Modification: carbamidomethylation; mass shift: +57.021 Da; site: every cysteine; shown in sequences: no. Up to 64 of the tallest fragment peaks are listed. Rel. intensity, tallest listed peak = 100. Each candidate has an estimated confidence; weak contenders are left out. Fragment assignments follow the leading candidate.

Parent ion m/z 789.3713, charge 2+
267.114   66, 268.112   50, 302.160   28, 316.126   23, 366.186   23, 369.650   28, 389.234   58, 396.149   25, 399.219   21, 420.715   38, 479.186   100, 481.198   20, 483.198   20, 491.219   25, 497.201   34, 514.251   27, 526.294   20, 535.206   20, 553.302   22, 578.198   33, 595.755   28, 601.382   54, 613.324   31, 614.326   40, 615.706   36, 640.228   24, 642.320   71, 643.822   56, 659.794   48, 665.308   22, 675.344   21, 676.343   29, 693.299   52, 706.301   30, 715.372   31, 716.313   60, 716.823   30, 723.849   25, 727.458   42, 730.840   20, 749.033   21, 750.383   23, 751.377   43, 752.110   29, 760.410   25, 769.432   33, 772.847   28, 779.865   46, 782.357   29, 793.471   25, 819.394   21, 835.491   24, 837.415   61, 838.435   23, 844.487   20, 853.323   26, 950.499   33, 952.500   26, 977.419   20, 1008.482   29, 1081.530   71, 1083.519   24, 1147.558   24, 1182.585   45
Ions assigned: y3+ = 389.234, y4+ = 526.294, y5+ = 613.324, y6+ = 750.383, y7+ = 837.415, y8+ = 950.499, y9+ = 1081.530, y10+ = 1182.585, y11++ = 642.320, y12++ = 723.849, b3+ = 396.149, b4+ = 497.201, b12++ = 716.313, y7-H2O+ = 819.394, b4-H2O+ = 479.186, a2+ = 267.114
Likeliest peptide: MYTTMLSHSHLEK
Chance of being right: 0.99
Close rivals: -
PTMs: none; Chemical formula: C68H108N18O21S2; Monoisotopic mass: 1576.7378 Da; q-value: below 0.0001; Observed mass: 1576.728 Da; Stretches of unproven order: L11-E12

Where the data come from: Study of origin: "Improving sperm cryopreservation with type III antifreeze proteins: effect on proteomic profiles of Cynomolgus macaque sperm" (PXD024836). Sample conditions: organism: Macaca fascicularis; material: sperm. Digestion of the proteins employed trypsin. The measurements were made on timsTOF Pro.